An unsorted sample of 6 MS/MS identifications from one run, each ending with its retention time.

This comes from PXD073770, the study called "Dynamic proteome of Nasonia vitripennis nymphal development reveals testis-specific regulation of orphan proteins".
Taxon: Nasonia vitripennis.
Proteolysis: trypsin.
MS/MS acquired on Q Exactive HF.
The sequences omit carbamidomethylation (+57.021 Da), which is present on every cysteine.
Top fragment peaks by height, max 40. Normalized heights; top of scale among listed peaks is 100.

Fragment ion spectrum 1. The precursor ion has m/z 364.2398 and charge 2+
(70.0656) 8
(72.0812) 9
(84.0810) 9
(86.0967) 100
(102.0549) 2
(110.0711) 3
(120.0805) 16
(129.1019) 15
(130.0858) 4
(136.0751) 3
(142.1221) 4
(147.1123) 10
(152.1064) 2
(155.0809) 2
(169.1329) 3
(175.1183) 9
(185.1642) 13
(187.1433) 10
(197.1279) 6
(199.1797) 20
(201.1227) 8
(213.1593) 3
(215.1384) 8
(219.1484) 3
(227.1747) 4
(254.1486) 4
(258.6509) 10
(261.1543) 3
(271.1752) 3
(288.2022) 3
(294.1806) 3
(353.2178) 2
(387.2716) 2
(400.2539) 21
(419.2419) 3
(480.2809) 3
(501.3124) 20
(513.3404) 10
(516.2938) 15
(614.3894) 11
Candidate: LTLPGVK
ID confidence: high, 95%
Also possible: nothing close
Identified fragments: {"imm. P": 70.07, "imm. V": 72.08, "imm. K-NH3": 84.08, "imm. L/I": 86.10, "y1-H2O": 129.10, "y1-NH3": 130.09, "y1": 147.11, "PG internal": 155.08, "a2": 187.14, "b2-H2O": 197.13, "b2": 215.14, "PGV internal": 254.15, "y4": 400.25, "y5": 513.34, "y6": 614.39}
Eluted at 46.6 min

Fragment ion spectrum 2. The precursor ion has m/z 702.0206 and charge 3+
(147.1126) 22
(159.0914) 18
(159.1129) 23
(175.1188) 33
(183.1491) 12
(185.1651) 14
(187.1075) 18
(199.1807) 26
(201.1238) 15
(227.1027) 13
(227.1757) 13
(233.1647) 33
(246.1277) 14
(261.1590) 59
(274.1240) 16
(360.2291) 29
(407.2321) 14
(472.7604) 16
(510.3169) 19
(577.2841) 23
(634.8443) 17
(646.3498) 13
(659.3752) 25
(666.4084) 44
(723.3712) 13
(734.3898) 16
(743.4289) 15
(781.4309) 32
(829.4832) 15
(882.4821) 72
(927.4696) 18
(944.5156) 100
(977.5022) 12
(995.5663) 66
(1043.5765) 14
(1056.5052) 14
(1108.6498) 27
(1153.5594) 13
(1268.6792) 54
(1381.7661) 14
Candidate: VSDSGNYICILTDGVHVVR
ID confidence: very high, 99%
Also possible: nothing close
Identified fragments: {"a2": 159.11, "y1": 175.12, "b2": 187.11, "IL-CO internal": 199.18, "IL internal": 227.18, "IC-CO internal": 246.13, "IC internal": 274.12, "y4": 510.32, "y11²⁺": 634.84, "y6": 666.41, "y7": 781.43, "y8": 882.48, "y9": 995.57, "y10": 1108.65, "y11": 1268.68, "y12": 1381.77}
Eluted at 76.6 min

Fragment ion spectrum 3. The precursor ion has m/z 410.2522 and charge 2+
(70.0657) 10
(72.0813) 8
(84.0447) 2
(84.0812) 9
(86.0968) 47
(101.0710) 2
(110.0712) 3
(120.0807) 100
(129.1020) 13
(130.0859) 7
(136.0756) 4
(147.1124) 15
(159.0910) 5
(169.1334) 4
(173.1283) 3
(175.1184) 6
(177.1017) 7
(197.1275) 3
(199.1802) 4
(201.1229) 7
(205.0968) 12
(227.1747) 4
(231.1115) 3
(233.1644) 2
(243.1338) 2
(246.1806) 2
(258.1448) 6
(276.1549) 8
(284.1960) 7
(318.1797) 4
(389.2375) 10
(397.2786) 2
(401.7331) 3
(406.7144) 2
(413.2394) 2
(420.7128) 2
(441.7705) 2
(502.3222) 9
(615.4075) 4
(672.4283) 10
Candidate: FGLLLEK
ID confidence: very high, 99%
Also possible: nothing close
Identified fragments: {"imm. E-H2O": 84.04, "imm. K-NH3": 84.08, "imm. L/I": 86.10, "imm. F": 120.08, "y1-H2O": 129.10, "y1-NH3": 130.09, "y1": 147.11, "a2": 177.10, "LL-CO internal": 199.18, "b2": 205.10, "LL internal": 227.17, "LE internal": 243.13, "y2-H2O": 258.14, "y2": 276.15, "GLL internal": 284.20, "b3": 318.18, "y3": 389.24, "GLLL internal": 397.28, "y4": 502.32, "y5": 615.41, "y6": 672.43}
Eluted at 63.2 min

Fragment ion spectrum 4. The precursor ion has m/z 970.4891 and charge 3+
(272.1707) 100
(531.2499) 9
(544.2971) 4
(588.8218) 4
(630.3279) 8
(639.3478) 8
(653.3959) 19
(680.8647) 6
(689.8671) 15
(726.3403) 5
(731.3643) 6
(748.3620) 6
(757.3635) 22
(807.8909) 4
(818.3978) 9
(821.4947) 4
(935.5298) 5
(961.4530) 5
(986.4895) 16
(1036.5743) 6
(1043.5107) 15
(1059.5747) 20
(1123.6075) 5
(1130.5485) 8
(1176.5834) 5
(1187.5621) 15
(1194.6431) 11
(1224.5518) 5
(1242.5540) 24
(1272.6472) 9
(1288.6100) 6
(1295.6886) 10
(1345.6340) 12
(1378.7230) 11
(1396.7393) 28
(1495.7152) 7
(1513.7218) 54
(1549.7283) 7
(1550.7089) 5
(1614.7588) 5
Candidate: KPALAATPANTSATTPAGTGSGPASTVGSDPR
ID confidence: very high, 99%
Also possible: nothing close
Identified fragments: {"y2": 272.17, "y5": 531.25, "b13-H2O²⁺": 588.82, "b14-H2O²⁺": 639.35, "b7": 653.40, "b15-H2O²⁺": 689.87, "y7": 731.36, "y17-H2O²⁺": 748.36, "y17²⁺": 757.36, "y18²⁺": 807.89, "y8": 818.40, "b9": 821.49, "b10": 935.53, "y10": 986.49, "b11": 1036.57, "y11": 1043.51, "b12": 1123.61, "y12": 1130.55, "y13": 1187.56, "b13": 1194.64, "y14": 1288.61, "b14": 1295.69, "y15": 1345.63, "b15-H2O": 1378.72, "b15": 1396.74, "y17-H2O": 1495.72, "y17": 1513.72, "y18": 1614.76}
Eluted at 37.9 min

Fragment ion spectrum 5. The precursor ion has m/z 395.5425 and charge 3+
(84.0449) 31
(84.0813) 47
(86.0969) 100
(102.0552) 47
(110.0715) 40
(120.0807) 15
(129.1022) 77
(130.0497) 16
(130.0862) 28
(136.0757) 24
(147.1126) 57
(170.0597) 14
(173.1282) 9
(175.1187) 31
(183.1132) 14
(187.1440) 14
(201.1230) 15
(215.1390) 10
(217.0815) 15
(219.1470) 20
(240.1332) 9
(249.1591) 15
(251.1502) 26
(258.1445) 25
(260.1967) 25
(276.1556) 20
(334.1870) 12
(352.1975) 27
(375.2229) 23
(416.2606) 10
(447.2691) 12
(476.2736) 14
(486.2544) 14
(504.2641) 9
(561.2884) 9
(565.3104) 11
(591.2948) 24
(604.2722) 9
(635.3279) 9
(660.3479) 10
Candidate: IHTLESEVEK
ID confidence: very high, 99%
Also possible: nothing close
Identified fragments: {"imm. E-H2O": 84.04, "imm. K-NH3": 84.08, "imm. L/I": 86.10, "imm. E": 102.06, "imm. H": 110.07, "y1-H2O": 129.10, "y1-NH3": 130.09, "y1": 147.11, "TL-CO internal": 187.14, "TL internal": 215.14, "ES internal": 217.08, "b2": 251.15, "y2-H2O": 258.14, "y2": 276.16, "b3-H2O": 334.19, "b3": 352.20, "y3": 375.22, "b4-H2O": 447.27, "y4-H2O": 486.25, "y4": 504.26, "y5": 591.29}
Eluted at 24.0 min

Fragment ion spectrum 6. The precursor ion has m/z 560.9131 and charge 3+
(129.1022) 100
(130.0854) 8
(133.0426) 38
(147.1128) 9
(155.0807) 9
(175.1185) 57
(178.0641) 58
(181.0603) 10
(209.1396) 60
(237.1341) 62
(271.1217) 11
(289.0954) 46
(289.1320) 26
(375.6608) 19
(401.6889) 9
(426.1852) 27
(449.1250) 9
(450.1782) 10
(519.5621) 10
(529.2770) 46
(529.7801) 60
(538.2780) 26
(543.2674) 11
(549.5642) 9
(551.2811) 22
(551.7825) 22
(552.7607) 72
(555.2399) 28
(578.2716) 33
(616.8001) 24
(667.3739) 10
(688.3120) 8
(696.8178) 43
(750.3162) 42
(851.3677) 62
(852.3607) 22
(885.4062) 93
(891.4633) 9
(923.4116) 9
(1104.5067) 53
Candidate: CQCKPGVTGDKCDR
ID confidence: very high, 99%
Also possible: nothing close
Identified fragments: {"a1": 133.04, "PG internal": 155.08, "y1": 175.12, "b2": 289.10, "CK internal": 289.13, "y6²⁺": 375.66, "y7²⁺": 426.19, "b3": 449.13, "y3": 450.18, "y10²⁺": 552.76, "precursor-NH3³⁺": 555.24, "y4": 578.27, "y11²⁺": 616.80, "y12-NH3²⁺": 688.31, "y12²⁺": 696.82, "y6": 750.32, "y7": 851.37, "y10": 1104.51}
Eluted at 8.2 min